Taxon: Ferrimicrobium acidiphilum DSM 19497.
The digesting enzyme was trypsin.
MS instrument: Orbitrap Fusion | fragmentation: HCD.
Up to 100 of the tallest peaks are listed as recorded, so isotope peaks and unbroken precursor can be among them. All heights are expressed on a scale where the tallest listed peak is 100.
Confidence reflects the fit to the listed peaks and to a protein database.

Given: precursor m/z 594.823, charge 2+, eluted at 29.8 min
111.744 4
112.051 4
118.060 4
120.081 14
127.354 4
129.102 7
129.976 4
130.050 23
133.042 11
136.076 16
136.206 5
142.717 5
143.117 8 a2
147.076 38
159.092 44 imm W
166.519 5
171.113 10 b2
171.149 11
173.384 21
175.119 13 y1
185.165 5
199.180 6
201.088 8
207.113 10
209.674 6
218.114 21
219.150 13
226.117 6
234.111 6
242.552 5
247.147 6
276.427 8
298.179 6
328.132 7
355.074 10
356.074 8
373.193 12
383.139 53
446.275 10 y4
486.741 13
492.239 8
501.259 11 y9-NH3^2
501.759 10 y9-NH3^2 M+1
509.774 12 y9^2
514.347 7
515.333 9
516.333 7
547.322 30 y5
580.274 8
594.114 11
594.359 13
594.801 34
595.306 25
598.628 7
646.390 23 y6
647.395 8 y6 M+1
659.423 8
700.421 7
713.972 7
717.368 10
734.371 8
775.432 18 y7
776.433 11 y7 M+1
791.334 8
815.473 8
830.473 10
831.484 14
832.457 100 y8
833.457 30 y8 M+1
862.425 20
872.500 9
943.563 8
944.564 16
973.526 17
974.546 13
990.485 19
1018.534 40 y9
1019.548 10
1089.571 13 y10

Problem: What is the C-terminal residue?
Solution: R, arginine.

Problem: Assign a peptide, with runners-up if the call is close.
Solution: {"VAWGEVTTAVR": "very high, 99%"}
Probable second peptide in the scan: VVQQELMWR (2+, m/z 594.81): y3 = 492.24; y5 = 734.37; y6 = 862.43; y7 = 990.49